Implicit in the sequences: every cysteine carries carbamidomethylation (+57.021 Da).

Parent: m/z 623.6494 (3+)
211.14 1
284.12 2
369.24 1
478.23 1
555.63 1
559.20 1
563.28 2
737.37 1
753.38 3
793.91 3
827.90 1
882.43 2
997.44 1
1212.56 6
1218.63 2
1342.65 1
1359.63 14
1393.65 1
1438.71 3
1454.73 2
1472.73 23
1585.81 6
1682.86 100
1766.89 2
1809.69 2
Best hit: GEPIIFSKDEEYTNVK
Probability: 99%
Lower-ranked matches: none
PTMs: none
Elemental formula: C84H129N19O29
Cleavages seen: 9 of 15
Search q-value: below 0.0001
Precursor neutral mass: 1867.926 Da
Order not fixed by the main ion series: G1-E2, E11-K16
What each peak is: [(284.12, "b3"), (478.23, "internal FSKD"), (563.28, "y9^2"), (753.38, "y6"), (882.43, "y7"), (997.44, "y8"), (1212.56, "y10"), (1359.63, "y11"), (1454.73, "y12-H2O"), (1472.73, "y12"), (1585.81, "y13"), (1682.86, "y14")]

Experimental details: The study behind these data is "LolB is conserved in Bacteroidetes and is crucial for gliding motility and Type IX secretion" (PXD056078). Organism of origin: Flavobacterium johnsoniae. The sample was digested using trypsin. The measurements were made on timsTOF Pro.